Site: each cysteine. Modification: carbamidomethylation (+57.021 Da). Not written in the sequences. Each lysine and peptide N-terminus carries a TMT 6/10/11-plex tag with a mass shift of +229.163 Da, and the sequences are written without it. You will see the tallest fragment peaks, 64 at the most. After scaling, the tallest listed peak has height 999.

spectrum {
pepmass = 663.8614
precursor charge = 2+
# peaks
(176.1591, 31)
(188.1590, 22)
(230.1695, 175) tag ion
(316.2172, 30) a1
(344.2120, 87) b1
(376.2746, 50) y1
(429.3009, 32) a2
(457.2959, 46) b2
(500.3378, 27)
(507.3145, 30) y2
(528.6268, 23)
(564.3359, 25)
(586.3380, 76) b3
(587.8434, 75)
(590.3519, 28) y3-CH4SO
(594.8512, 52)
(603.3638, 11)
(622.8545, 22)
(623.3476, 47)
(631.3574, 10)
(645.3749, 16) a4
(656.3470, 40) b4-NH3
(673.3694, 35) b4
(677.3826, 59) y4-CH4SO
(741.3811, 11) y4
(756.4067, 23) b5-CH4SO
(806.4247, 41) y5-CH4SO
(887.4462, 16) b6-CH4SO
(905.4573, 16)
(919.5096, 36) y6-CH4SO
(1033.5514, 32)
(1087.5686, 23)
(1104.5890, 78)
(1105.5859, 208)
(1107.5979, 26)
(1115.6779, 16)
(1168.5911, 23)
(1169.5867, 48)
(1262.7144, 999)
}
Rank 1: NLESM[Oxidation]MK (fairly confident, 95%)
Modified residues: oxidation on M5; Molecular formula: C50[13C]8H101N11[15N]2O17S2; Monoisotopic mass: 1325.7089 Da; Backbone bonds with an ion: 6 of 6; From protein: Oligomycin sensitivity conferral protein (NEMVEDRAFT_v1g94346, A7RV43); Position in protein: 63-69; Species: Nematostella vectensis; Neutral mass: 1325.708 Da

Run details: The sample analysed here came from Nematostella vectensis. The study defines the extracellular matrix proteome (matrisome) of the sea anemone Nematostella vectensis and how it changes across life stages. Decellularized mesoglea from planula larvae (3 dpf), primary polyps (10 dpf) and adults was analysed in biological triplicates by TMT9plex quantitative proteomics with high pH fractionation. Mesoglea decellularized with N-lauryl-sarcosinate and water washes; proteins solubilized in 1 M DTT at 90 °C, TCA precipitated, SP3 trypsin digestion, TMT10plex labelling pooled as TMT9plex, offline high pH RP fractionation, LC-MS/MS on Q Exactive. Digest: trypsin. Instrument used: Q Exactive.